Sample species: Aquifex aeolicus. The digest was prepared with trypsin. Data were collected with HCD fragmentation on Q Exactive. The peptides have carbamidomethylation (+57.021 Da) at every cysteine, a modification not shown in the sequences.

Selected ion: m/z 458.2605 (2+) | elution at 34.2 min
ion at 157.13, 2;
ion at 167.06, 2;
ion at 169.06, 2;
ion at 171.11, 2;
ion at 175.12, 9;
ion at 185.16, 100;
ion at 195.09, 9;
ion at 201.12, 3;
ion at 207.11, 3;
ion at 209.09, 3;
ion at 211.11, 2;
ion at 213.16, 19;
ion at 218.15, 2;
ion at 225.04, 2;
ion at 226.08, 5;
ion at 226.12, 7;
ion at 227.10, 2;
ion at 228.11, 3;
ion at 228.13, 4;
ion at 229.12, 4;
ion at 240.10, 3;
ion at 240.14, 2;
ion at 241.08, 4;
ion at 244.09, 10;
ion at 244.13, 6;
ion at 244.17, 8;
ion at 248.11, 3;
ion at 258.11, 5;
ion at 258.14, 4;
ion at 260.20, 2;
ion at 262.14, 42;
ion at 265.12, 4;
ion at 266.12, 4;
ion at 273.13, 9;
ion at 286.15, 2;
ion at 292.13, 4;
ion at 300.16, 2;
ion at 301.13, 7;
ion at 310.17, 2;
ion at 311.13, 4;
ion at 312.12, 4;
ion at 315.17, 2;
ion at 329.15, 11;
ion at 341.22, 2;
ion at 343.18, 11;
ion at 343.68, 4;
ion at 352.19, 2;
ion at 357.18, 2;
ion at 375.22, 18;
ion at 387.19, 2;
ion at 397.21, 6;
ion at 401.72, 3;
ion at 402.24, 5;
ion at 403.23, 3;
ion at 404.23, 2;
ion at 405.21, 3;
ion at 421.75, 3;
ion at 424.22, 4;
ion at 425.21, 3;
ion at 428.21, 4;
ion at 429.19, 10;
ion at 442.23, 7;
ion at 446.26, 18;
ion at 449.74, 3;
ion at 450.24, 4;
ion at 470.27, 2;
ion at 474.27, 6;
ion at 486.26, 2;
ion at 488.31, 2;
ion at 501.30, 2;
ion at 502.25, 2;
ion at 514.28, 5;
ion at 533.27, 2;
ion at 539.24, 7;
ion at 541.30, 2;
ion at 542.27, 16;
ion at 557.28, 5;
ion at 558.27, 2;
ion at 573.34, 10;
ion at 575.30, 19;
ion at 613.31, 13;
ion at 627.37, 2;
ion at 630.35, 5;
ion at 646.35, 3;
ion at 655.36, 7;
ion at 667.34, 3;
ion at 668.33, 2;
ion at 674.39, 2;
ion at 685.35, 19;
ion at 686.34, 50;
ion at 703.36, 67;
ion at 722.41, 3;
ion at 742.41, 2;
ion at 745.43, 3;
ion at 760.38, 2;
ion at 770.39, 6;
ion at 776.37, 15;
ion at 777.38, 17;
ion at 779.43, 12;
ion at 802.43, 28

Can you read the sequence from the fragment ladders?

Precursor m/z 458.2605 at 2+ works out to 914.506 Da neutral mass.

y series from the C-terminal end, starting value H2O + H+ (19.018):
y2 262.14: +243.12 = a gap that may be D + K, or R + S (this step gives no order)
y3 375.22: +113.08 = L/I
y4 446.26: +71.04 = A
y5 575.30: +129.04 = E
y6 703.36: +128.06 = Q
y7 802.43: +99.07 = V
How far from the last y ion to MH+? 113.08 = L/I

Start at 1.007 (a proton) and follow the b series from the N-terminus:
b2 213.16: +212.15 = a gap that may be L/I + V (this step gives no order)
b3 341.22: +128.06 = Q
b5 541.30: +200.08 = a gap that may be A + E (this step gives no order)
Subtracting water and the last b ion from MH+: 356.20 = a gap, left open

That gives LVQEAL[gap 243.12]; these steps do not settle the rest. L is written for L/I.

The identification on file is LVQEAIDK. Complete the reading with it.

DK weighs 243.122, for the gap of 243.12.
The whole peptide comes to 914.507 Da, against 914.506 measured.

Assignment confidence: confident, 99%
Fragment assignments: 262.14 y2 | 375.22 y3 | 446.26 y4 | 575.30 y5 | 703.36 y6 | 352.19 y6^2 | 802.43 y7 | 401.72 y7^2 | 213.16 b2 | 341.22 b3 | 541.30 b5 | 244.13 y2-H2O | 685.35 y6-H2O | 686.34 y6-NH3 | 343.18 y6-H2O^2 | 185.16 a2 | 449.74 prec-NH3^2 | 201.12 int(ID-CO) | 228.13 int(VQ) | 229.12 int(ID) | 240.10 int(QE-H2O) | 258.11 int(QE) | 300.16 int(AID) | 311.13 int(QEA-H2O) | 329.15 int(QEA) | 357.18 int(VQE) | 428.21 int(VQEA) | 442.23 int(QEAI)